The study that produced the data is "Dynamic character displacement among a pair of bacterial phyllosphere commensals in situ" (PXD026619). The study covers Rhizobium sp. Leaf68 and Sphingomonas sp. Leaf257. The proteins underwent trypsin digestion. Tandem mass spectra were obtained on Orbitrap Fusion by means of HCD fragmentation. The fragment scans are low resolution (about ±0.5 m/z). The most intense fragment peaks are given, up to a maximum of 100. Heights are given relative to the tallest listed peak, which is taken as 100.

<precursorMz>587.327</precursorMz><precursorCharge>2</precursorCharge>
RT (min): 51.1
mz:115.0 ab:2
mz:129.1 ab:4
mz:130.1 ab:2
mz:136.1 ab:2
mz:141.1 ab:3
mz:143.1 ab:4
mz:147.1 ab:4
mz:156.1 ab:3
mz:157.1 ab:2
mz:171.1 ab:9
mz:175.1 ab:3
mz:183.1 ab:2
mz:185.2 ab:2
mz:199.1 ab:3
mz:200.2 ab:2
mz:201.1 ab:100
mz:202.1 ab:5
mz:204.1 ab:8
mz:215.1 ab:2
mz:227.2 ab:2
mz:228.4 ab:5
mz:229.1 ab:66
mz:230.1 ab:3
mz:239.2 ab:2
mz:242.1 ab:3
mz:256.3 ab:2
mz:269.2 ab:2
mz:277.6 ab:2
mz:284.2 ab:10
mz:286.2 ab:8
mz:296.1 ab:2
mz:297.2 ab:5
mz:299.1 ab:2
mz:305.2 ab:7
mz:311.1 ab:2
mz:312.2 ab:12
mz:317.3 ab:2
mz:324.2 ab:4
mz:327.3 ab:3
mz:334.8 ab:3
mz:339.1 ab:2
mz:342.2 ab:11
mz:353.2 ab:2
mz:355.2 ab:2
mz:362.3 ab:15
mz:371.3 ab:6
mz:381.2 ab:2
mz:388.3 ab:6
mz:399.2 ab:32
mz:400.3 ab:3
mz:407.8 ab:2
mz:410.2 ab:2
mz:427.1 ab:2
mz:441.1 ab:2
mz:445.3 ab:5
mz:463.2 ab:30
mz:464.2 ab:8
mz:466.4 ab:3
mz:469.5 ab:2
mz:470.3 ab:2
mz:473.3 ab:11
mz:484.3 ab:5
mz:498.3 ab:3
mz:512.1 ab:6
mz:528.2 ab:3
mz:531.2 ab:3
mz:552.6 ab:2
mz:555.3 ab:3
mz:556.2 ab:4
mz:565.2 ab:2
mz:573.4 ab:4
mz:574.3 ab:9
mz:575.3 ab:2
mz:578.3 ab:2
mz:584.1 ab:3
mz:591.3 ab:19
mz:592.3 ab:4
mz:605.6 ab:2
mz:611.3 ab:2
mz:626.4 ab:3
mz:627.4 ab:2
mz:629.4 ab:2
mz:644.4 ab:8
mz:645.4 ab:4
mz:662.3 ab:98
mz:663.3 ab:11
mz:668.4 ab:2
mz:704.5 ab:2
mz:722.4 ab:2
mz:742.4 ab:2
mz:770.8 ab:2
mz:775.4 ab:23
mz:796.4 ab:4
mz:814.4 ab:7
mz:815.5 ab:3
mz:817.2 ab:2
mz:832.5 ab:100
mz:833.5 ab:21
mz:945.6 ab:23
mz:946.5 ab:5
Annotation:
147.1: y1
204.1: y2
305.2: y3
362.3: y4
463.2: y5
591.3: y6
662.3: y7
775.4: y8
832.5: y9
945.6: y10
473.3: y10(2+)
229.1: b2
342.2: b3
399.2: b4
129.1: y1-H2O
445.3: y5-H2O
573.4: y6-H2O
574.3: y6-NH3
644.4: y7-H2O
814.4: y9-H2O
324.2: b3-H2O
201.1: a2
371.3: a4
484.3: a5
555.3: a6
400.3: b4 isotope
464.2: y5 isotope
575.3: y6-NH3 isotope
592.3: y6 isotope
663.3: y7 isotope
833.5: y9 isotope
946.5: y10 isotope
Assignment: DIIGIAQTGTGK - 65%; or DLIGIAQTGTGK - 25%; or DLLGIAQTGTGK - 10%